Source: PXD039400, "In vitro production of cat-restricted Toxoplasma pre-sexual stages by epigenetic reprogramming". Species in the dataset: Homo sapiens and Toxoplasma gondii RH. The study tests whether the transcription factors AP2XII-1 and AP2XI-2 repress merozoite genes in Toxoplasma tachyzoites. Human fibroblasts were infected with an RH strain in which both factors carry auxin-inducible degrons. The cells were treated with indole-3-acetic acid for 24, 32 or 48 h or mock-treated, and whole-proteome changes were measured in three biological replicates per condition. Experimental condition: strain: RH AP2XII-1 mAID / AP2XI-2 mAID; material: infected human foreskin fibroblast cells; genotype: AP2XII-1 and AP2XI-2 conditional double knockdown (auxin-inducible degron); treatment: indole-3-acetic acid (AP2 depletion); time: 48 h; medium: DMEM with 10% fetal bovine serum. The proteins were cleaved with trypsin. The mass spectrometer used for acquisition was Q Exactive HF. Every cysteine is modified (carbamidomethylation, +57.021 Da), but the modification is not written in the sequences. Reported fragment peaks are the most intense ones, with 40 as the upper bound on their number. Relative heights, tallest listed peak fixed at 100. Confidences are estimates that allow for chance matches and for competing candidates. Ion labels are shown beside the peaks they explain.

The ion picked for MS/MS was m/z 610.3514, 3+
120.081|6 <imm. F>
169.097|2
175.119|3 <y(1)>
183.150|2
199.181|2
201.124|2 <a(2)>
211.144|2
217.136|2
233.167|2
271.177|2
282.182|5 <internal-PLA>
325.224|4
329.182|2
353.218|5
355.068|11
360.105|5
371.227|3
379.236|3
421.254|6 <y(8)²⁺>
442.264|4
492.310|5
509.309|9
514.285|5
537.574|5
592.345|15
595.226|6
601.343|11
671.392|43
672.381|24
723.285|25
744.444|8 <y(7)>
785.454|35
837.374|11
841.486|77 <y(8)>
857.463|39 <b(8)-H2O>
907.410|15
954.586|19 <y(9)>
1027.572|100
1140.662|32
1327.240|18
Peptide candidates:
  LDFPLAAFLPSSGLKPR	fairly confident
PTMs: none | Molecular formula: C87H137N21O22 | Matched intensity: 29% | Backbone bonds with an ion: 4 of 16 | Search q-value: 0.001 | From protein: Putative zinc carboxypeptidase (BN1205_056530, V4Z8D8)